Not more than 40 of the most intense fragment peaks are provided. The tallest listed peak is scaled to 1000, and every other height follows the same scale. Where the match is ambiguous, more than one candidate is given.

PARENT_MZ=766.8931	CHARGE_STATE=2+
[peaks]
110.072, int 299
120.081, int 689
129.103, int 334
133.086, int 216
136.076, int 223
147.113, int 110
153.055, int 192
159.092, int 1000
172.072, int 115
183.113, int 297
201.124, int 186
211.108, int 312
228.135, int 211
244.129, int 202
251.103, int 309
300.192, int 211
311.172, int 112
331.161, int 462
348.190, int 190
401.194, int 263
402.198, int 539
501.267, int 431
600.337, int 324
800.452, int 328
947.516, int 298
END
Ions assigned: y1 (147.113); y2 (244.129); y3 (331.161); y4 (402.198); y5 (501.267); y6 (600.337); y8 (800.452); y9 (947.516); b2 (228.135); y1-H2O (129.103); b2-NH3 (211.108); int(NG) (172.072); int(SI-H2O) (183.113); int(SI) (201.124); int(SIV) (300.192); int(FSI) (348.190); immonium F (120.081); immonium W (159.092)
Putative peptide: LNGDWFSIVVASN[Ammonia-loss]K (prob. 75%)

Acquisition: The sample originates from Rattus norvegicus. The study defines the protein composition of scent marks deposited by female rats and compares it with voided urine and clitoral gland extracts to identify the tissue origin of scent proteins. Samples come from Brown Norway and Wistar Han laboratory females and from wild-caught females, and were analysed by label-free quantitative proteomics. Recorded for this sample: method: nanoLC-MS/MS, data-dependent acquisition, label-free. The digesting enzyme was trypsin.